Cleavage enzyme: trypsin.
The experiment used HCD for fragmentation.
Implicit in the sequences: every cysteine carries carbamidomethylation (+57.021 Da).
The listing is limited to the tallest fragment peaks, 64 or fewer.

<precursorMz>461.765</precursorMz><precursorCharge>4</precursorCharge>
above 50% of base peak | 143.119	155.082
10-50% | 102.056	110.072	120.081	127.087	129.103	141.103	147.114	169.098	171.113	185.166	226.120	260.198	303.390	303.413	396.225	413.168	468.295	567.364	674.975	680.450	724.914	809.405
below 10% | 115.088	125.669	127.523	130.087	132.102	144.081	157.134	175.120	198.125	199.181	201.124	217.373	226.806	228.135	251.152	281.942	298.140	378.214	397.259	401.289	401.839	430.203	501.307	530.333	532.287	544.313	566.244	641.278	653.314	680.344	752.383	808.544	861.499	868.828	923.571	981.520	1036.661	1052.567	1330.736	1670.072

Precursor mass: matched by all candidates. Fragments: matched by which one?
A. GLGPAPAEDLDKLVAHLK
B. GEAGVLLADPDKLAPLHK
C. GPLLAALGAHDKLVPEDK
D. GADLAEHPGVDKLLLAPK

The answer is GLGPAPAEDLDKLVAHLK, option A. The counts of b and y ions that match are 13 for A, 2 for B, 2 for C and 1 for D.

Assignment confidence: 0.99
Peak identities:
  102.06 imm E
  110.07 imm H
  129.10 y1-H2O
  130.09 y1-NH3
  143.12 a2
  147.11 y1
  171.11 b2
  226.12 internal GPA
  228.14 b3
  260.20 y2
  298.14 internal PAE
  378.21 b5-H2O
  396.23 b5
  397.26 y3
  413.17 internal PAED
  468.30 y4
  567.36 y5
  641.28 internal PAEDLD
  680.45 y6
  724.91 y13 2+
  808.54 y7
  923.57 y8
  1036.66 y9